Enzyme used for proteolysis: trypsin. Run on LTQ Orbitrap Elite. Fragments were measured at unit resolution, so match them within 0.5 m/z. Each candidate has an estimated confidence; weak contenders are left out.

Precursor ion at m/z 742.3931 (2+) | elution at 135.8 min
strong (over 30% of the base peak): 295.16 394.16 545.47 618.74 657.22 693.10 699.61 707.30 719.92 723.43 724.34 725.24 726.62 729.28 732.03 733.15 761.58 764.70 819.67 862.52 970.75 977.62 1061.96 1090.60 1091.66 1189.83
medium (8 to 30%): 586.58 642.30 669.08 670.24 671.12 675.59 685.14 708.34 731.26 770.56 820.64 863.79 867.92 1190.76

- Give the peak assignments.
  y5: 545.47
y7: 761.58
y8: 862.52
y9: 977.62
y10: 1090.60
y11: 1189.83
y12++: 669.08
b2: 295.16
b3: 394.16
b6: 723.43
y11-H2O++: 586.58
prec-H2O++: 733.15
y10 isotope: 1091.66
y11 isotope: 1190.76

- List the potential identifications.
  FFVLDTSESVALR
Confidence: 99%

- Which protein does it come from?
  Collagen alpha-1(VI) chain (A0A480QX91), residues 39 to 51 (shared; other genes: 8).

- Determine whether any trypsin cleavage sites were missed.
  No missed sites.